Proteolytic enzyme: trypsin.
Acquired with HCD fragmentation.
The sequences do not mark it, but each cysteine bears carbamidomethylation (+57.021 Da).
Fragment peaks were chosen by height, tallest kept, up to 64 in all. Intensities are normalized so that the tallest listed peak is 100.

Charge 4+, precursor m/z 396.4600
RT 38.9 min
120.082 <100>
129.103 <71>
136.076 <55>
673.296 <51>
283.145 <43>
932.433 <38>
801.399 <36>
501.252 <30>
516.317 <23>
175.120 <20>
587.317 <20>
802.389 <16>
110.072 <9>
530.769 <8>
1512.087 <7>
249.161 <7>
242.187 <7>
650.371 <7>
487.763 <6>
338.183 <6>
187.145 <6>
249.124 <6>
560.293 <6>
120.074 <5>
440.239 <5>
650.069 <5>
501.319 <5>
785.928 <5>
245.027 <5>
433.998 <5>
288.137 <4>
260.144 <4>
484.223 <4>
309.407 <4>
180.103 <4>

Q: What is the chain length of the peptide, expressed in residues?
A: The peptide is 12 residues long.

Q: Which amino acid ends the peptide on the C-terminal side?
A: Arginine [R].

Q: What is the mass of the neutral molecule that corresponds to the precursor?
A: Subtract 1.00728 from the m/z and multiply the result by 4: 1581.811 Da.

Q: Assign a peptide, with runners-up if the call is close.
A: VFYLKMKGDYYR
Reliability: 99%

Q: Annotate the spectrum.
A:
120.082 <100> Imm-F
129.103 <71> unassigned
136.076 <55> Imm-Y
673.296 <51> y5
283.145 <43> unassigned
932.433 <38> y7
801.399 <36> y6
501.252 <30> y3
516.317 <23> unassigned
175.120 <20> y1
587.317 <20> y9^2
802.389 <16> unassigned
110.072 <9> unassigned
530.769 <8> y8^2
1512.087 <7> unassigned
249.161 <7> unassigned
242.187 <7> int. LK
650.371 <7> unassigned
487.763 <6> unassigned
338.183 <6> y2
187.145 <6> unassigned
249.124 <6> unassigned
560.293 <6> unassigned
120.074 <5> unassigned
440.239 <5> unassigned
650.069 <5> unassigned
501.319 <5> unassigned
785.928 <5> unassigned
245.027 <5> unassigned
433.998 <5> unassigned
288.137 <4> unassigned
260.144 <4> int. KM
484.223 <4> y3-NH3
309.407 <4> unassigned
180.103 <4> unassigned